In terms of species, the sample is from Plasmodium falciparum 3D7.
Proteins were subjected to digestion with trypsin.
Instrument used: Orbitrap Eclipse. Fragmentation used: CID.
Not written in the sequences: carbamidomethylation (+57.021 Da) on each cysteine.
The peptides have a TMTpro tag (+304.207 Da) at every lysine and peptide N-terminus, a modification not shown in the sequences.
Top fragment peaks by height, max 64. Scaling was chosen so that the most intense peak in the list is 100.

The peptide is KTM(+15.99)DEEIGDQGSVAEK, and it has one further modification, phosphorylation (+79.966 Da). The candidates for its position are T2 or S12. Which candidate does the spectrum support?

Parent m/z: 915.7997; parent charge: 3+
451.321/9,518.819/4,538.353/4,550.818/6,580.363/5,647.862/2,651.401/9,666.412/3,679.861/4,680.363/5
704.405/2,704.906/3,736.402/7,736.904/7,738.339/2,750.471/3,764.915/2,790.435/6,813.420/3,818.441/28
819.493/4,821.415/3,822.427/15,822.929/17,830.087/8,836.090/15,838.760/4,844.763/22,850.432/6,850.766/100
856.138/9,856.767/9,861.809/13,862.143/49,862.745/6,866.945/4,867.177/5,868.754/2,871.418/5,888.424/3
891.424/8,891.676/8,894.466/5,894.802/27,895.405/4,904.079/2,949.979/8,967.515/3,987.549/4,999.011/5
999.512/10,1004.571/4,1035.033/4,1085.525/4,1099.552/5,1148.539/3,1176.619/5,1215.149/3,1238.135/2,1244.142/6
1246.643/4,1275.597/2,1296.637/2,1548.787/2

Modification site S12, peptide KTM(+15.99)DEEIGDQGS(+79.97)VAEK. Modification at S12 explains b4^2+ at 550.818, b7^2+ at 736.402 and b9^2+ at 822.427; modification at T2 does not.

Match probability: 99%
What each peak is:
- y1, 451.32
- b4^2+, 550.82
- y2, 580.36
- y3, 651.40
- b6^2+, 679.86
- b6^2+ M+1, 680.36
- b7^2+, 736.40
- b7^2+ M+1, 736.90
- y4, 750.47
- b8^2+, 764.92
- b9-H2O^2+, 813.42
- y5-H3PO4, 819.49
- b9^2+, 822.43
- b9^2+ M+1, 822.93
- prec-CH4SO^3+, 894.47
- b13-H3PO4^2+, 999.01
- b13-H3PO4^2+ M+1, 999.51
- y7-H3PO4, 1004.57
- y7-NH3, 1085.53
- y9-H3PO4, 1176.62